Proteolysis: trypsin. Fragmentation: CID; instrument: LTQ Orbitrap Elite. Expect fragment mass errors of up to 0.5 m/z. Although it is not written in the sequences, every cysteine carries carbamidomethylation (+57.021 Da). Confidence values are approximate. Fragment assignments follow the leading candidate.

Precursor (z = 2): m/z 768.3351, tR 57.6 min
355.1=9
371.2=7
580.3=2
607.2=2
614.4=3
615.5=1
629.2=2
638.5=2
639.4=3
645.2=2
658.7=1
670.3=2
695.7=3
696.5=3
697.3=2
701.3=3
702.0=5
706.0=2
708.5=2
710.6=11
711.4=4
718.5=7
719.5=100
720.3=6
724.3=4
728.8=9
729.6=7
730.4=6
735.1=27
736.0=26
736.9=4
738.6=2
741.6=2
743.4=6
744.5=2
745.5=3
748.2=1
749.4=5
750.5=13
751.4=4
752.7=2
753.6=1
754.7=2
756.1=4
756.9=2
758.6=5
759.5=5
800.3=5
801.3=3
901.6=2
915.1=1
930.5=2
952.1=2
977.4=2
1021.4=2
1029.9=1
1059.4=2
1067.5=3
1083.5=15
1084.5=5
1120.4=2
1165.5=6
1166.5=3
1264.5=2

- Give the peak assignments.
  y3 +VPR = 371.2 | y6 +GAD = 614.4 | y7 +W = 800.3 | y10 +PGE = 1083.5 | b10 = 1165.5 | b3-H3PO4 = 355.1 | b10-H3PO4 = 1067.5 | precursor-H3PO4²⁺ = 719.5 | y6 M+1 = 615.5 | y7 M+1 = 801.3 | y10 M+1 = 1084.5

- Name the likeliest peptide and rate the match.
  {"RES(+79.97)PGEWGADVPR": "99%"}

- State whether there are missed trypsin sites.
  Number missed: 1, directly after R1.

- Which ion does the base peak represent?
  m/z 719.5 = precursor-H3PO4²⁺; the whole peptide after loss of phosphoric acid.

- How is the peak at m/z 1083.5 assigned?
  m/z 1083.5 is identified as y10, representing the last 10 residues (PGEWGADVPR), charge 1+.

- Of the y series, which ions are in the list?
  y3, y6, y7 and y10.